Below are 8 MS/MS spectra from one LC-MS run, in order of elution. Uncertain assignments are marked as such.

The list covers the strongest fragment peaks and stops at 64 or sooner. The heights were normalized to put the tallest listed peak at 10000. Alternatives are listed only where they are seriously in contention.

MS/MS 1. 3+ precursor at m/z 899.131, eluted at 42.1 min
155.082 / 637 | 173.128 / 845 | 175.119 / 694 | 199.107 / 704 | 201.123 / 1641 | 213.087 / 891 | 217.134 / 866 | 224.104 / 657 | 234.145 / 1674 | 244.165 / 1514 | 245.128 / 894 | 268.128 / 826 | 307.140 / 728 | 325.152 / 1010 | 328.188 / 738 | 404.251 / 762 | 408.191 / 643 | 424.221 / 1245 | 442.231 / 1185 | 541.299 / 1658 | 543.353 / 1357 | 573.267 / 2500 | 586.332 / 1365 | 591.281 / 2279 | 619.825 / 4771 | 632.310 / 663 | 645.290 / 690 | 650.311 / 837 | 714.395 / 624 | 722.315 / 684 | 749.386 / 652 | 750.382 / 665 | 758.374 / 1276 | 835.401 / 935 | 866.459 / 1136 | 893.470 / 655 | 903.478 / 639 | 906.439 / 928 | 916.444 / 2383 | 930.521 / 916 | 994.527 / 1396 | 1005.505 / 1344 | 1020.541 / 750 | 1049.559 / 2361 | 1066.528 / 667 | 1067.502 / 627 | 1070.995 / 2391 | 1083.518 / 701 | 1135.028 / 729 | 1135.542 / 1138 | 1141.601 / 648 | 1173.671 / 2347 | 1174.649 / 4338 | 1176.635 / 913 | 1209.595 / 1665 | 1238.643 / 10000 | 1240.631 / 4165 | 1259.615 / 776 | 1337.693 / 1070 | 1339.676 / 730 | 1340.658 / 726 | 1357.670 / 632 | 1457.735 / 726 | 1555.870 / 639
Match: ASPTSFPDIPGSTVVPFTTM[+15.9949]QIAVSK with an M+1 precursor
Match probability: 0.90
Lower-ranked matches: none close
Assigned peaks: 1238.643 [y11] | 619.825 [y11++] | 1174.649 [y11-CH4SO] | 573.267 [b6-H2O] | 916.444 [b9] | 591.281 [b6] | 234.145 [y2] | 541.299 [internal PGSTVV] | 994.527 [y9] | 442.231 [internal PGSTV] | 1337.693 [y12] | 404.251 [y4] | 1339.676 [b14-H2O] | 645.290 [internal PTSFPD] | 722.315 [internal PFTTM[+15.9949]Q] | 893.470 [y8] | 1141.601 [y10] | 1357.670 [b14]

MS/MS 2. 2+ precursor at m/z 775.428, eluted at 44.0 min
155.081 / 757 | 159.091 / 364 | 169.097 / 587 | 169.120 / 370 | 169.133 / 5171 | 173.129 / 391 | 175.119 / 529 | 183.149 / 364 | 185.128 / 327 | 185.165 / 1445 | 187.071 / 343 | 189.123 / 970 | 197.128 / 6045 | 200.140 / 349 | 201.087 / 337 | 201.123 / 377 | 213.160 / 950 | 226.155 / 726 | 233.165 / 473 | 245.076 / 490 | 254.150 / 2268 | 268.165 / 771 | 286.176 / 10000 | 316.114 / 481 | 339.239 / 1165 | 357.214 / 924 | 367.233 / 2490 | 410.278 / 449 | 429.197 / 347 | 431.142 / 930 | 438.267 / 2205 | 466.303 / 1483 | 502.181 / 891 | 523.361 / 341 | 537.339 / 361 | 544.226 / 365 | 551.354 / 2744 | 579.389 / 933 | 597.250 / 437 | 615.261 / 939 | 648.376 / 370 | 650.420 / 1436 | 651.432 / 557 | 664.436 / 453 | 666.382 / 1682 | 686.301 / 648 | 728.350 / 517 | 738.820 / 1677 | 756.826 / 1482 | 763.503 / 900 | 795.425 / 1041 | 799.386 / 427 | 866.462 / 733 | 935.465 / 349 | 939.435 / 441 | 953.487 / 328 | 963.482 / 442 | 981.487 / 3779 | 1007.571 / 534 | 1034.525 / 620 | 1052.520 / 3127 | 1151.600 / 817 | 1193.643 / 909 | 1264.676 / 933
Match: VLPGVIALDEADAPVA
Match probability: 0.99
Lower-ranked matches: none close
Assigned peaks: 286.176 [y3] | 551.354 [internal PGVIAL] | 367.233 [b4] | 254.150 [internal PGV] | 438.267 [internal PGVIA] | 466.303 [b5] | 185.165 [a2] | 650.420 [b7] | 339.239 [a4] | 189.123 [y2] | 213.160 [b2] | 579.389 [b6] | 1264.676 [b13] | 431.142 [internal DEAD] | 357.214 [y4] | 1193.643 [b12] | 763.503 [b8] | 268.165 [y3-H2O] | 1007.571 [b10] | 316.114 [internal DEA] | 429.197 [internal ALDE]

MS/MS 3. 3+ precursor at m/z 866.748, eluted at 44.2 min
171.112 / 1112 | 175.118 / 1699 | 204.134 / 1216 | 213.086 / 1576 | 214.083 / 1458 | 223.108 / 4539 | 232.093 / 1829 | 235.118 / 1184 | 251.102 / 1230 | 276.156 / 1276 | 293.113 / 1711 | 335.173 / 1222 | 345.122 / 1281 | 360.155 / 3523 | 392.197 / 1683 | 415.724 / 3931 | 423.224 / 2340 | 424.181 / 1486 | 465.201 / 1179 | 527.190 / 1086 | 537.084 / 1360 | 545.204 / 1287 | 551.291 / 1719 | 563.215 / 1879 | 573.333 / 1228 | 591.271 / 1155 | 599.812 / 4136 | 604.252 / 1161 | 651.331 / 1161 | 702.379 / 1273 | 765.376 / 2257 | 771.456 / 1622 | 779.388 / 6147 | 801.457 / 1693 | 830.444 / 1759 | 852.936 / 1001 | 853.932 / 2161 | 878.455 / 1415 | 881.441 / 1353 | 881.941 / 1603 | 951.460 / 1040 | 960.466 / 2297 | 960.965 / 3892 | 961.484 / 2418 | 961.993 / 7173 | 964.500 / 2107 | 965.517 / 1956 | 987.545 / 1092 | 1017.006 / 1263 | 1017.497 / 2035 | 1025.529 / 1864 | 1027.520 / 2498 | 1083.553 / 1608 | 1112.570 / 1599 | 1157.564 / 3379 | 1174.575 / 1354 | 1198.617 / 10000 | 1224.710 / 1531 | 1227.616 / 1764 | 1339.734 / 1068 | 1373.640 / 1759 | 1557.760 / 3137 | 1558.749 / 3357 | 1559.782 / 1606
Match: SYYEMPDEEIDPDKISPWLLR with an M+2 precursor
Match probability: 0.85
Lower-ranked matches: none close
Assigned peaks: 961.993 [y16++] | 223.108 [a2] | 1027.520 [y17++] | 175.118 [y1] | 771.456 [y6] | 1224.710 [y10] | 251.102 [b2] | 1339.734 [y11]

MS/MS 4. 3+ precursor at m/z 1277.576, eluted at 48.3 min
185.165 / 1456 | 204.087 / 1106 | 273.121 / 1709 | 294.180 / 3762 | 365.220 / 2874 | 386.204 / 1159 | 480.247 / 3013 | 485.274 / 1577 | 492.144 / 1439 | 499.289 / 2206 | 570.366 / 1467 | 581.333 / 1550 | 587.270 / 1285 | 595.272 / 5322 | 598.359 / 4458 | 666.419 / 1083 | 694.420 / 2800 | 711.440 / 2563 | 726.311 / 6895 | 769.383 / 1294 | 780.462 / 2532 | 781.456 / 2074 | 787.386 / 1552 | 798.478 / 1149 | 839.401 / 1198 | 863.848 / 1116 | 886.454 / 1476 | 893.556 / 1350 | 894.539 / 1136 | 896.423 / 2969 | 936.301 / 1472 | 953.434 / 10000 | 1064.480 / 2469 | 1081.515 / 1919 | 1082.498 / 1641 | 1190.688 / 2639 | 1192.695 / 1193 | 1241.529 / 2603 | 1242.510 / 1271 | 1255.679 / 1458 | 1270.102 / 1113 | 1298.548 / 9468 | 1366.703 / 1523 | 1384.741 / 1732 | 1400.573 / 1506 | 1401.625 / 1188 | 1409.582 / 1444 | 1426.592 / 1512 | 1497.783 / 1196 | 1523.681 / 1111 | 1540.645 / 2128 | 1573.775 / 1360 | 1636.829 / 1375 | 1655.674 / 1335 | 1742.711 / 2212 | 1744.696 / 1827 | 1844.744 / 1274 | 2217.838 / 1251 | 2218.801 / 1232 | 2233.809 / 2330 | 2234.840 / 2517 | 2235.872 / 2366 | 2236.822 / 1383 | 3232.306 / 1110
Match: IVTGNLISLSEQELVDC[+57.0215]DTSDNQGC[+57.0215]QGGLMDDAFK with an M+1 precursor
Match probability: 0.98
Lower-ranked matches: none close
Assigned peaks: 953.434 [y9] | 1298.548 [y12] | 726.311 [y6] | 595.272 [y5] | 598.359 [b6] | 294.180 [y2] | 480.247 [y4] | 896.423 [y8] | 365.220 [y3] | 694.420 [b7-NH3] | 1241.529 [y11] | 711.440 [b7] | 780.462 [b8-H2O] | 1064.480 [y10-NH3] | 2233.809 [y20] | 1742.711 [y16] | 1540.645 [y14] | 781.456 [b8-NH3] | 1081.515 [y10] | 1384.741 [b13] | 273.121 [internal TGN] | 485.274 [b5] | 581.333 [b6-NH3] | 1366.703 [b13-H2O] | 1426.592 [y13] | 1255.679 [b12] | 185.165 [a2] | 1409.582 [y13-NH3] | 893.556 [b9-H2O] | 1655.674 [y15] | 839.401 [y7] | 386.204 [internal TGNL] | 798.478 [b8] | 894.539 [b9-NH3]

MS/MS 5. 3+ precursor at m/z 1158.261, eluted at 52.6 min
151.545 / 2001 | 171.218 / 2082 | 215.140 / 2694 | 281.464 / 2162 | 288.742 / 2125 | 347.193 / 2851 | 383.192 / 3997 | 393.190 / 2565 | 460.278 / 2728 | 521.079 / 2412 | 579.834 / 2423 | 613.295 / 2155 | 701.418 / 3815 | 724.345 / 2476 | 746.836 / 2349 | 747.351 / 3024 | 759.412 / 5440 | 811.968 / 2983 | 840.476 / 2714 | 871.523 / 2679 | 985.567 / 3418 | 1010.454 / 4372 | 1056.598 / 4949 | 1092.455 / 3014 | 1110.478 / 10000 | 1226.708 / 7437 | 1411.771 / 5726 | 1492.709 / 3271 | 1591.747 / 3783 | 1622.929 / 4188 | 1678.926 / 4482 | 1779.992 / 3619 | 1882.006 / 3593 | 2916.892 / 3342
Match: TPGHPENFETPGVEVTTGPLGQGIANAVGLALAEK with an M+1 precursor
Match probability: 0.80
Lower-ranked matches: none close
Assigned peaks: 1110.478 [b10] | 1226.708 [y13] | 1411.771 [y15] | 1056.598 [y11] | 1678.926 [y18] | 383.192 [internal PGVE] | 701.418 [y7] | 1591.747 [b15] | 1779.992 [y19] | 985.567 [y10] | 1092.455 [b10-H2O] | 347.193 [y3] | 460.278 [y4] | 871.523 [y9] | 393.190 [b4] | 746.836 [b14++]

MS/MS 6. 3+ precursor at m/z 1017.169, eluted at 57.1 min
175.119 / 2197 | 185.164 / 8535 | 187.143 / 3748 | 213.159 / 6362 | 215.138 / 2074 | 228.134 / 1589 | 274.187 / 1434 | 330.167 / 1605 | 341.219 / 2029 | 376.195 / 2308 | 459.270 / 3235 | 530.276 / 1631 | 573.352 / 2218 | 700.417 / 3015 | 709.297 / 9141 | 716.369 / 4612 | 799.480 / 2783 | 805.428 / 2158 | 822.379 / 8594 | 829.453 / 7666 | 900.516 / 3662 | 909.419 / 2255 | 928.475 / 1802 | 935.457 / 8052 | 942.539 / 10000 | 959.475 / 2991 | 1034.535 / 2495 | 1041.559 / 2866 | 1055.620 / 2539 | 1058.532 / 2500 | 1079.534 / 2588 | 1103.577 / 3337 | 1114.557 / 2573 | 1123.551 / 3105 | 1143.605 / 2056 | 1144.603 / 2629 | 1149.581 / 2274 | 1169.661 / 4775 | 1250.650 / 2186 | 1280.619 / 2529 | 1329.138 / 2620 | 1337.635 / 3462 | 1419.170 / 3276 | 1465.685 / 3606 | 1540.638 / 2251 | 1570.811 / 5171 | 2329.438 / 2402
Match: VLYDAEISQIHQ[+0.9840]SVTDTNVILSMDNSR
Match probability: 0.40
Lower-ranked matches: VLYDAEISQ[+0.9840]IHQSVTDTNVILSMDNSR (0.30); VLYDAEISQIHQSVTDTNVILSMDNSR with an M+1 precursor (0.05)
Assigned peaks, taking the likeliest candidate: 709.297 [y6] | 822.379 [y7] | 185.164 [a2] | 935.457 [y8] | 213.159 [b2] | 1465.685 [y13] | 1337.635 [b24++] | 1419.170 [y25++] | 1123.551 [y20++] | 1329.138 [b24-NH3++] | 1114.557 [b20++] | 1034.535 [y9] | 376.195 [y3] | 175.119 [y1] | 330.167 [internal EIS]

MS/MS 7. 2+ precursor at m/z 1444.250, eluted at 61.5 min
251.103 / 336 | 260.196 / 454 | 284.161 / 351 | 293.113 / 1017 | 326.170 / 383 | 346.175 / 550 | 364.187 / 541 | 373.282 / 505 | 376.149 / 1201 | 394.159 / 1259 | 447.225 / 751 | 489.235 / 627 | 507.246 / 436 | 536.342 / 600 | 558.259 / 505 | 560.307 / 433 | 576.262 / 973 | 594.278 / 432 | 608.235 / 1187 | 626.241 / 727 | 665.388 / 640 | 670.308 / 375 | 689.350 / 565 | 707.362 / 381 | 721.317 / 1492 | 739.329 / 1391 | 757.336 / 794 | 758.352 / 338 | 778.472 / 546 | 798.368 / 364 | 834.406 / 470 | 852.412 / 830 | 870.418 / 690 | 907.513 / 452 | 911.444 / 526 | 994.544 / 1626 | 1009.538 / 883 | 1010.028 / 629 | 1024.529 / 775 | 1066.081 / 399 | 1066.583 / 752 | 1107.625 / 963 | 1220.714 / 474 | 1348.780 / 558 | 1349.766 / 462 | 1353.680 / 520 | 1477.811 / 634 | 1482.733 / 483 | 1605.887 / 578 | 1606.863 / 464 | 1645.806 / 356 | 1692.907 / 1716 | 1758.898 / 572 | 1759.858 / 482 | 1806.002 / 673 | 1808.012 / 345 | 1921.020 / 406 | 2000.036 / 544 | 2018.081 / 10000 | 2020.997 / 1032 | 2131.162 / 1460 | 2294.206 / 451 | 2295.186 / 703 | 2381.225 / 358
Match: YETLSYLPDLSQEQLLSE[+14.0157]VEYLLK
Match probability: 0.30
Lower-ranked matches: YETLSYLPDLSQEQLLSEVE[+14.0157]YLLK (0.30)
These differ only in where the modification sits.
Assigned peaks, taking the likeliest candidate: 2018.081 [y17] | 1692.907 [y14] | 994.544 [y8] | 2131.162 [y18] | 739.329 [b6-H2O] | 394.159 [b3] | 376.149 [b3-H2O] | 293.113 [b2] | 576.262 [b5-H2O] | 1107.625 [y9] | 1009.538 [y17++] | 852.412 [b7-H2O] | 757.336 [b6] | 1066.583 [y18++ M+1] | 870.418 [b7] | 1806.002 [y15] | 665.388 [y5] | 1477.811 [y12] | 489.235 [b4-H2O] | 536.342 [y4] | 1605.887 [y13] | 1348.780 [y11] | 346.175 [internal LSY-H2O] | 2000.036 [y17-H2O] | 364.187 [internal LSY] | 373.282 [y3] | 1220.714 [y10] | 260.196 [y2] | 907.513 [y7] | 2294.206 [y19] | 507.246 [b4] | 594.278 [b5] | 1921.020 [y16] | 1066.081 [y18++] | 326.170 [internal LPD] | 670.308 [internal PDLSQE] | 2381.225 [y20] | 251.103 [internal SY]

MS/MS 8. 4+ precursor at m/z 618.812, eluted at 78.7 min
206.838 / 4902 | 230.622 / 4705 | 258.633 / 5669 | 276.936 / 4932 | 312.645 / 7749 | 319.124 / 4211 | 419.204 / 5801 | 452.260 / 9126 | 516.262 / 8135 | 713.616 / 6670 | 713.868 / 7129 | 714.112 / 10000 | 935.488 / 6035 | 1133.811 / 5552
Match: unidentified

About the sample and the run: Organism of origin: Nicotiana benthamiana. Sample details: material: leaf. For digestion, trypsin was used. Peptides were fragmented with HCD and the spectra were recorded on Q Exactive.